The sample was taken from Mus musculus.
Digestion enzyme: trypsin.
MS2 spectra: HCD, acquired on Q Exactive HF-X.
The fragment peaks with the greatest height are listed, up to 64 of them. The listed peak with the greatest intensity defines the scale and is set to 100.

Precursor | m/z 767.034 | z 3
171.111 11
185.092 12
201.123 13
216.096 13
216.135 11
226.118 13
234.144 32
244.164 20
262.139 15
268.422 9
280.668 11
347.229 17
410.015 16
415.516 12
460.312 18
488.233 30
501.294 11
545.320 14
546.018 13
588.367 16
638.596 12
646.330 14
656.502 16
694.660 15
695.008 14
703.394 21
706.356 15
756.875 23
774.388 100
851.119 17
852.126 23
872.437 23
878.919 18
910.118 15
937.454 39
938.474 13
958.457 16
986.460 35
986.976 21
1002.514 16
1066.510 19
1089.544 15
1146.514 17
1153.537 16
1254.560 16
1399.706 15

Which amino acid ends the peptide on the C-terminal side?
K (lysine).

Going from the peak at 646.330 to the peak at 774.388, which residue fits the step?
Measured gap 128.058 versus residue mass 128.059: a match to glutamine (Q).

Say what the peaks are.
| m/z | ion |
|---|---|
| 234.144 | y(2) |
| 347.229 | y(3) |
| 460.312 | y(4) |
| 588.367 | y(5) |
| 703.394 | y(6) |
| 937.454 | y(8) |
| 1066.510 | y(9) |
| 1153.537 | y(10) |
| 646.330 | b(5) |
| 774.388 | b(6) |
| 958.457 | b(8) |
| 216.135 | y(2)-H2O |
| 1002.514 | y(9)-CH4SO |
| 1089.544 | y(10)-CH4SO |
| 545.320 | internal FRLQ |

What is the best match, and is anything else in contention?
NDFRLQPSSTSESM[+15.9949]DQLLSK
How sure: high

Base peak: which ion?
Identity of m/z 774.388: b(6) - the first 6 residues (NDFRLQ), charge 1+.

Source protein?
Ataxin-2 (Atxn2, O70305), residues 771 to 790.